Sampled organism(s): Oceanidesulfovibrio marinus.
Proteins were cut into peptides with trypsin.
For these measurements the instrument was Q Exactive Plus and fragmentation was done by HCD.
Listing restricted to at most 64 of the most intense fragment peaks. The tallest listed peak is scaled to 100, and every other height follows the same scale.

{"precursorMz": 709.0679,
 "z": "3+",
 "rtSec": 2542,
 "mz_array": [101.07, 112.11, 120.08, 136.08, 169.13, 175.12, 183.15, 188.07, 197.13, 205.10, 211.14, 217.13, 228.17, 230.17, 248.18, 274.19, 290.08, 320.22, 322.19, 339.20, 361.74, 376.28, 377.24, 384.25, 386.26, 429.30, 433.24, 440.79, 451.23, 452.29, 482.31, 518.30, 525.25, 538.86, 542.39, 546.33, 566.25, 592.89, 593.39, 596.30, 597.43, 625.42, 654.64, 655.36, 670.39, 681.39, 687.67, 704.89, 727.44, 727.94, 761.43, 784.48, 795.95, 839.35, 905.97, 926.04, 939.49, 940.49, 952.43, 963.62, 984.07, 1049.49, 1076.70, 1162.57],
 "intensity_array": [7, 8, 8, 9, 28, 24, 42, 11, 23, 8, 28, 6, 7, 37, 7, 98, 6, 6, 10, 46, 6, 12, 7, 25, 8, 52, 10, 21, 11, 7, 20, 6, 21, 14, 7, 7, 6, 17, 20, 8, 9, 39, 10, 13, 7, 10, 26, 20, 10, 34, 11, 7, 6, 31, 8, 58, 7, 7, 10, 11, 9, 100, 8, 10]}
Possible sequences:
* AK(tmt)PVPLQIPIGSEDEFR: secure
Chemical formula: C94[13C]4H158N23[15N]O28; Mass error: +1.7 ppm; Protein match: Elongation factor G (fusA, A0A6P1ZH09); Organism: Oceanidesulfovibrio marinus; Order taken from the database: A1-K2, P3-V4, L6-Q7, G11-E13
Fragment ions: y1 (175.12); y2 (322.19); y3 (451.23); y4 (566.25); y7 (839.35); y8 (952.43); y9 (1049.49); y9^2+ (525.25); y10 (1162.57); b2 (429.30); b4 (625.42); b5^2+ (361.74); b7 (963.62); b7^2+ (482.31); b8 (1076.70); b8^2+ (538.86); a4 (597.43); internal PLQ (339.20); internal PLQI (452.29); immonium Q (101.07); immonium F (120.08); intact tag (230.17)